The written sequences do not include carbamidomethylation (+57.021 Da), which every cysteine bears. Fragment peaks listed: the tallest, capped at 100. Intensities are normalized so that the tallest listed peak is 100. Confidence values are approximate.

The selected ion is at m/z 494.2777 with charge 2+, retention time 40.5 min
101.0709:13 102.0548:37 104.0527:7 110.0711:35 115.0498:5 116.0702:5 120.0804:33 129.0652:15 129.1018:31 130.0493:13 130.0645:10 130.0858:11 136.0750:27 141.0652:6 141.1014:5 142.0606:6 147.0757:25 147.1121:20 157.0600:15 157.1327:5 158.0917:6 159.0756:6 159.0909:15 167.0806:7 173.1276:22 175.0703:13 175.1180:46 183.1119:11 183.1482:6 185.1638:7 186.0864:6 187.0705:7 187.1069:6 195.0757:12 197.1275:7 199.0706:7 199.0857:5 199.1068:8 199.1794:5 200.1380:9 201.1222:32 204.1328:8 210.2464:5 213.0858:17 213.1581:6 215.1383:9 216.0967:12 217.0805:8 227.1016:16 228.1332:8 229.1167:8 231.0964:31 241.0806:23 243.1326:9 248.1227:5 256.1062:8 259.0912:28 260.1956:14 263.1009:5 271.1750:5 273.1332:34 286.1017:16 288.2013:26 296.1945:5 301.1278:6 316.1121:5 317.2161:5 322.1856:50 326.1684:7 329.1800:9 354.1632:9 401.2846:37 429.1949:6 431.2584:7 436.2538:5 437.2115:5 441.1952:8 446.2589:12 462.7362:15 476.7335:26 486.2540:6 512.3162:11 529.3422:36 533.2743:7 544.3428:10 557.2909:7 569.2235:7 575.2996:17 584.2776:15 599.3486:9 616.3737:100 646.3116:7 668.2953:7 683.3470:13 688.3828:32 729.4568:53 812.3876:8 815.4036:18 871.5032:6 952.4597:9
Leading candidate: EELSQLIR, probability 0.99
Modified residues: none
Molecular formula: C42H74N12O15
Error: +1.2 ppm
Share of listed intensity explained: 33%
Bond coverage: 6 of 7
Residues the ladder does not order: none
Fragment assignments: {"101.0709": "imm. Q", "102.0548": "a1", "158.0917": "y1-NH3", "175.1180": "y1", "231.0964": "a2", "241.0806": "b2-H2O", "259.0912": "b2", "271.1750": "y2-NH3", "288.2013": "y2", "329.1800": "internal LSQ", "354.1632": "b3-H2O", "401.2846": "y3", "441.1952": "b4-H2O", "512.3162": "y4-NH3", "529.3422": "y4", "599.3486": "y5-NH3", "616.3737": "y5", "729.4568": "y6"}

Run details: Species of origin: Actinia fragacea. Sample conditions: extract: SDT buffer protein extract, trypsin digest. Digestion enzyme: trypsin. For these measurements the instrument was Q Exactive HF.